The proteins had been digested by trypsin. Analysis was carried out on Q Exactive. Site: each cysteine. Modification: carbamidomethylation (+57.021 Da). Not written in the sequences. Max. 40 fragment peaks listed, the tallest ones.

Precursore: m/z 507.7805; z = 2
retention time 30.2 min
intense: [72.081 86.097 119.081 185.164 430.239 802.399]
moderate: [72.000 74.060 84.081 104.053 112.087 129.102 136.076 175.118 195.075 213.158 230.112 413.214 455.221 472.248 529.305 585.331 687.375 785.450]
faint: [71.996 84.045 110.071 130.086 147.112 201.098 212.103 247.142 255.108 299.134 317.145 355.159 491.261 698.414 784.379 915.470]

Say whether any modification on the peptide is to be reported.
The answer is no.

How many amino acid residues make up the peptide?
10 amino acid residues.

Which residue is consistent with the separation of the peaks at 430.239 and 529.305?
The spacing comes out at 99.066. That corresponds to valine (V), residue mass 99.068.

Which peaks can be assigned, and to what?
y1 = 175.118, y4 = 430.239, y5 = 529.305, y7 = 687.375, y8 = 802.399, b2 = 213.158, y4-17 = 413.214, a2 = 185.164, Imm-V = 72.081, Imm-T = 74.060, Imm-L/I = 86.097, Imm-R-17 = 112.087

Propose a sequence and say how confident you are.
VLDGTVPTGR (0.95)
Probably mixed in: TQSLLPAER (2+, m/z 507.78): b2 = 230.112, b3 = 317.145, y4 = 472.248, y5 = 585.331, y6 = 698.414, y7 = 785.450